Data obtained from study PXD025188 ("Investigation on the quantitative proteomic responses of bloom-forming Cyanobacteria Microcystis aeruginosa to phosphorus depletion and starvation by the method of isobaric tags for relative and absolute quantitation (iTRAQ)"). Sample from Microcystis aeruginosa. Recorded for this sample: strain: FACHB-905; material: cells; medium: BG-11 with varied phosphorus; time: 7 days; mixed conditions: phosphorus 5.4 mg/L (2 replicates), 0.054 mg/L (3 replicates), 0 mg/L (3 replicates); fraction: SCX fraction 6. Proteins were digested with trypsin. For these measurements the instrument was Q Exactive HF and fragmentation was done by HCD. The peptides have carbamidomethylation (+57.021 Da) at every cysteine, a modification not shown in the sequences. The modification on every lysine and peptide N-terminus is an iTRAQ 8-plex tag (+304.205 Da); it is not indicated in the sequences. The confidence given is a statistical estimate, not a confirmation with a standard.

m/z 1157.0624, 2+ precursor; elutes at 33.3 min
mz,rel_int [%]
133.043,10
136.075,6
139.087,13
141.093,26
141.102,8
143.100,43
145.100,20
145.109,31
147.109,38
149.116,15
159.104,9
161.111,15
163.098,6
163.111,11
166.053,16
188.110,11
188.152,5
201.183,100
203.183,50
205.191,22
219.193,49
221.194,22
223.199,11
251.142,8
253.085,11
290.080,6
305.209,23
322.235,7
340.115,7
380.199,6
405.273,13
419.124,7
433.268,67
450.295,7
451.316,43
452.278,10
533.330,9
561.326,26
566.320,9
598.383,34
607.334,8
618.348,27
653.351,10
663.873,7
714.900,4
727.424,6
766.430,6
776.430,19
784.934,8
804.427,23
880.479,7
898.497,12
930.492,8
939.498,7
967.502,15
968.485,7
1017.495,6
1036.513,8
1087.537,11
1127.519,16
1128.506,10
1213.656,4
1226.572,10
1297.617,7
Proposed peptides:
  QQGWYCVACEEFK | 0.99
PTMs: only the fixed ones
Elemental formula: C89[13C]14H153N25[15N]2O29S2
Monoisotopic mass: 2312.1179 Da
Error: -3.3 ppm
From protein: Methionine--tRNA ligase (metS, B0JSE9)
Observed mass: 2312.110 Da
Fragment ions: 433.268: b1, 451.316: y1, 598.383: y2, 618.348: b3, 561.326: b2, 305.209: cleaved tag, 804.427: b4, 776.430: a4, 1127.519: b6, 405.273: a1, 1087.537: y6, 1226.572: b7, 133.043: immonium C(cam), 533.330: a2, 419.124: int(CEE), 1297.617: b8, 136.075: immonium Y, 727.424: y3